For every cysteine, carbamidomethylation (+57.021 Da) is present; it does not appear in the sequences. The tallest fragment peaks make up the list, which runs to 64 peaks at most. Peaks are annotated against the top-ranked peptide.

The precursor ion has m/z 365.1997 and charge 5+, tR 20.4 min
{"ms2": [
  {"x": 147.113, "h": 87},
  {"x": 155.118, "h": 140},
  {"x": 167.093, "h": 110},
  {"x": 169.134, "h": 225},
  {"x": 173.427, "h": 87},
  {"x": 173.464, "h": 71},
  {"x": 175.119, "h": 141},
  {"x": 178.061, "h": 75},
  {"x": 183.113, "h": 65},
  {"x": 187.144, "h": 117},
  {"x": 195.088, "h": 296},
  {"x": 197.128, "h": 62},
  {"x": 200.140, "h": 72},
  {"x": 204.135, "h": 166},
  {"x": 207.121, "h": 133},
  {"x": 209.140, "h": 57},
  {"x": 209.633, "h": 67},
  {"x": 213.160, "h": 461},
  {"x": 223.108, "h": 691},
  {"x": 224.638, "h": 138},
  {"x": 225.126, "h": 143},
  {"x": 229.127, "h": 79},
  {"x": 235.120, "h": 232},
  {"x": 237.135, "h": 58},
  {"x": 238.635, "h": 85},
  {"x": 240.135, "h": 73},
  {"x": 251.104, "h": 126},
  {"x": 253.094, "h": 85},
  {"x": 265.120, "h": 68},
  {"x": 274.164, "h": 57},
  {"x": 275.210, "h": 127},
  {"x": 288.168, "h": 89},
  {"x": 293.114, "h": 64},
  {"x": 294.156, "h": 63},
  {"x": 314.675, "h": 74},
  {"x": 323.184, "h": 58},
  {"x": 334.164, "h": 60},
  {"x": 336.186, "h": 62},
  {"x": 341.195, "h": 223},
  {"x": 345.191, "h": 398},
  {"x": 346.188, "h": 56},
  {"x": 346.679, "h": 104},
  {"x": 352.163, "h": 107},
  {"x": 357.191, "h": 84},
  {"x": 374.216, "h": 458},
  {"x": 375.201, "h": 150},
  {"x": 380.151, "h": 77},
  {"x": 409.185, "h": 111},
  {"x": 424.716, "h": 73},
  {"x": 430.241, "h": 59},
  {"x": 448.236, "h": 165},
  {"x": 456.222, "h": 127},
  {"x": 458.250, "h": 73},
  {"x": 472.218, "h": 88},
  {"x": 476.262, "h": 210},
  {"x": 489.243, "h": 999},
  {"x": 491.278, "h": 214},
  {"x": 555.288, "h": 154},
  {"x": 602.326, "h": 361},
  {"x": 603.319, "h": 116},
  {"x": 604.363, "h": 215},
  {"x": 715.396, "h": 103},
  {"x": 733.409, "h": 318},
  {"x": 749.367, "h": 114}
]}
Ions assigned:
ion	m/z
y1	147.11
y2	204.14
y3	341.20
y4	456.22
y5	555.29
y6^2	346.68
y7	749.37
b4	476.26
b4^2	238.64
b5^2	288.17
b6^2	345.19
b8^2	430.24
y3-H2O	323.18
b2-NH3	225.13
b4-H2O	458.25
b6-H2O^2	336.19
GHV internal	294.16
HVD internal	352.16
GHVD internal	409.19
Candidates, best first:
- (+26)-SKPHVNIGTIGHVDHGK (85%)
Modified residues: an acetaldehyde adduct on the N-terminus; Monoisotopic mass: 1820.9646 Da; Explained intensity: 24%; Cleavages seen: 11 of 16; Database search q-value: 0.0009; Source protein: Elongation factor Tu (tuf, Q8R603); Position in protein: 9-25; Measured neutral mass: 1820.962 Da; Residues whose order the peaks leave open: S1-H4, I7-G8, T9-I10

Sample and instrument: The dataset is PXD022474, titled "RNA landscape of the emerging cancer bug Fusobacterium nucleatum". Species of origin: Fusobacterium nucleatum subsp. nucleatum ATCC 23726. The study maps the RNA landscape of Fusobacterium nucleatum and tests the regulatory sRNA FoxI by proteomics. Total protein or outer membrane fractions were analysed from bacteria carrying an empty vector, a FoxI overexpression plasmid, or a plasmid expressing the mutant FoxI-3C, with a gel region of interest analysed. Recorded for this sample: strain: ATCC 23726. Proteins were proteolysed with trypsin. Peptides were fragmented with HCD and the spectra were recorded on Orbitrap Fusion.